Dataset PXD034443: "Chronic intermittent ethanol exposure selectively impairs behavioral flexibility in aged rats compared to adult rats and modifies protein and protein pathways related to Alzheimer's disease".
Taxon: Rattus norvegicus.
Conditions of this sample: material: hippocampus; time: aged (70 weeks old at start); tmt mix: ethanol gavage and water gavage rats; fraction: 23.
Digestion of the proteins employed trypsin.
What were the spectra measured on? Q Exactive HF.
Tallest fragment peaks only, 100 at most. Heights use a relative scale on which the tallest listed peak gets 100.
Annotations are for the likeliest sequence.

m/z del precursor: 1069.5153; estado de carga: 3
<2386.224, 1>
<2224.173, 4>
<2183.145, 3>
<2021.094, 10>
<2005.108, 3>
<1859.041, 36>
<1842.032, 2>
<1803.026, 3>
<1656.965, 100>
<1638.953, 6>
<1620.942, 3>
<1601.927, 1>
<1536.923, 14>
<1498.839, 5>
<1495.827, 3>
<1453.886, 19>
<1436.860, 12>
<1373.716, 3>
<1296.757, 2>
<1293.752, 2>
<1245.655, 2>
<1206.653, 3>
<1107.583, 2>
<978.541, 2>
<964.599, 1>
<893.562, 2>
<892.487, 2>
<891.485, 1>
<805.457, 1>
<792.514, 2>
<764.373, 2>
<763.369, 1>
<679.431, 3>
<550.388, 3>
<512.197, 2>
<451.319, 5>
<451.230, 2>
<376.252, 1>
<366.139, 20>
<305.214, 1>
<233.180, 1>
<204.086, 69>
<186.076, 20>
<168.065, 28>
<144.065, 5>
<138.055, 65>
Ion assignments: 451.319 is y1 +K[TMTpro], 550.388 is y2 +V, 679.431 is y3 +E, 792.514 is y4 +I, 893.562 is y5 +T, 964.599 is y6 +A, 376.252 is b1 +[TMTpro]-A, 138.055 is HexNAc fragment oxonium, 144.065 is HexNAc fragment oxonium, 168.065 is HexNAc-2H2O oxonium, 186.076 is HexNAc-H2O oxonium, 204.086 is HexNAc oxonium, 366.139 is HexHexNAc oxonium, 512.197 is HexHexNAcFuc oxonium, 1453.886 is Y0, 1656.965 is Y1, 1803.026 is Y1+Fuc, 305.214 is tag ion
Peptide call: [TMTpro]-ANATIEVK[TMTpro], glycosylated (about 1753 Da of glycan, composition uncertain) [high]
Precursor neutral mass: 3205.524 Da